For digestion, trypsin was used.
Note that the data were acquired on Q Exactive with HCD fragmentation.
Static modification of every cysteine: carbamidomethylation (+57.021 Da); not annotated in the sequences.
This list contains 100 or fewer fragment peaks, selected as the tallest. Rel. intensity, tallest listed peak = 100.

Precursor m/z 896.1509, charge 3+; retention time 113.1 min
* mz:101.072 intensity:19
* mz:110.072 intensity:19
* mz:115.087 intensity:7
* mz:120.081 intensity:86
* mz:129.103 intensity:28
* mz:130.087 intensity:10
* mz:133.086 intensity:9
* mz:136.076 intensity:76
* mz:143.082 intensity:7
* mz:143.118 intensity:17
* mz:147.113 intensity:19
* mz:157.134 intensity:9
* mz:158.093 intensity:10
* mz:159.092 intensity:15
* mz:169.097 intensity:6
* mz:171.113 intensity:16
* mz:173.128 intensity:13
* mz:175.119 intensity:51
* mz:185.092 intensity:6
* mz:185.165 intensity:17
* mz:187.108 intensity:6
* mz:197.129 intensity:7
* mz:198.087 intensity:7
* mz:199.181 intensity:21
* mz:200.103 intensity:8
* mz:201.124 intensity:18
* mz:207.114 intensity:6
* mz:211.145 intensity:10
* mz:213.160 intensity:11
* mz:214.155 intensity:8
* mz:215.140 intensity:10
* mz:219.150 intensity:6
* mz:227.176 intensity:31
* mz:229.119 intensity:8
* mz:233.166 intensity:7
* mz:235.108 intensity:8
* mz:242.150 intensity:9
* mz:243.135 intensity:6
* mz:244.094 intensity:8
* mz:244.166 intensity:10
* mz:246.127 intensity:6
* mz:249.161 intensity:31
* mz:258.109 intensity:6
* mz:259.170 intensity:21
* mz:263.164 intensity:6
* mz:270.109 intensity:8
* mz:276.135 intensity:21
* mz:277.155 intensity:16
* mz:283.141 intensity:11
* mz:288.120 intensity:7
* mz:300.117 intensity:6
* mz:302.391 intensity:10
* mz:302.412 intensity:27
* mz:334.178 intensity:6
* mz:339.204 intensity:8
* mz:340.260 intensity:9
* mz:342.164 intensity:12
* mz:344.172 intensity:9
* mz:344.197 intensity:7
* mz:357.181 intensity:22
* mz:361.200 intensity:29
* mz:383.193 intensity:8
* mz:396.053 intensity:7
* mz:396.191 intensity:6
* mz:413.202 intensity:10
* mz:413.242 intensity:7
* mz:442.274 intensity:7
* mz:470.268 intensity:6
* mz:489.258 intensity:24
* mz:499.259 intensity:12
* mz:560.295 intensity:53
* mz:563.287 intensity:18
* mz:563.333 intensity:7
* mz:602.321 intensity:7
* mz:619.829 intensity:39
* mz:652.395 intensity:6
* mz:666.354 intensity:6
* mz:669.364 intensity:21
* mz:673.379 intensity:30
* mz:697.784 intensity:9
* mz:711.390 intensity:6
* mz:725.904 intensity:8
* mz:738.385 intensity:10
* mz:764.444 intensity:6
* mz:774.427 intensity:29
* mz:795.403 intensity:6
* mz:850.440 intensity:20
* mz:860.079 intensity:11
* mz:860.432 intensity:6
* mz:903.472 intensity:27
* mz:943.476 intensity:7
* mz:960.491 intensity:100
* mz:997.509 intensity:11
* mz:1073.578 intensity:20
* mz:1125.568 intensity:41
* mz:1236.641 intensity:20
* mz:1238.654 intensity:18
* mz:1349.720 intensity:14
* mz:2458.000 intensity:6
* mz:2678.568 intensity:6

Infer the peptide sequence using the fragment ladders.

Precursor (3+) at m/z 896.1509: neutral mass 2685.431 Da.

Stepping through the y ions from the C-terminus, beginning from water plus a proton (19.018):
y1 175.119: +156.101 = R
y2 361.200: +186.081 = W
y3 489.258: +128.058 = Q
y4 560.295: +71.037 = A
y5 673.379: +113.084 = L/I
y6 774.427: +101.048 = T
y7 903.472: +129.045 = E
y8 960.491: +57.019 = G
y9 1073.578: +113.087 = L/I
y10 1236.641: +163.063 = Y
y11 1349.720: +113.079 = L/I
Going from the last y ion to the whole peptide (MH+): 1336.72 = residues left unassigned

b ions: N-terminus first, starting mass one proton (1.007):
b2 227.176: +226.169 = a mass that would fit L/I + L/I
b3 340.260: +113.084 = L/I
b5 602.321: +262.061 = tentatively D + M(+15.99), or M + M, order unknown
b7 850.440: +248.119 = tentatively F + T, order unknown
b8 997.509: +147.069 = F
b9 1125.568: +128.059 = Q
b10 1238.654: +113.086 = L/I

Given the precursor mass, the b ion at 1238.654 and the y ion at 1349.720 break bonds that are 99.07 apart: V

Together the steps give <226.169>L<262.061><248.119>FQLVLYLGETLAQWR, with each open stretch written as its mass. Mass does not tell L from I, so L stands for either.

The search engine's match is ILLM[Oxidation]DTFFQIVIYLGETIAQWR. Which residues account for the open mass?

IL weighs 226.168, for the gap of 226.169.
M[Oxidation]D weighs 262.062, for the gap of 262.061.
TF weighs 248.116, for the gap of 248.119.
Calculated mass 2685.424 Da; observed 2685.431 Da.

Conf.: high, 99%
Marked peaks: imm(Q) (101.07) | imm(F) (120.08) | imm(Y) (136.08) | internal LG-CO (143.12) | y1-NH3 (158.09) | imm(W) (159.09) | internal LG (171.11) | y1 (175.12) | internal IV-CO (185.17) | internal TI-H2O (197.13) | a2 (199.18) | internal AQ (200.10) | internal IV (213.16) | internal QI-CO (214.16) | internal TI (215.14) | b2 (227.18) | internal QI (242.15) | internal IY-CO (249.16) | internal GET-H2O (270.11) | internal FQ (276.14) | internal IY (277.16) | internal GET (288.12) | internal YLG (334.18) | b3 (340.26) | y2-NH3 (344.17) | y2 (361.20) | internal TFF (396.19) | y3 (489.26) | y4 (560.30) | b5 (602.32) | y11-H2O^2+ (666.35) | y5 (673.38) | y6 (774.43) | b7 (850.44) | y7 (903.47) | y8 (960.49) | b8 (997.51) | y9 (1073.58) | b9 (1125.57) | y10 (1236.64) | b10 (1238.65) | y11 (1349.72)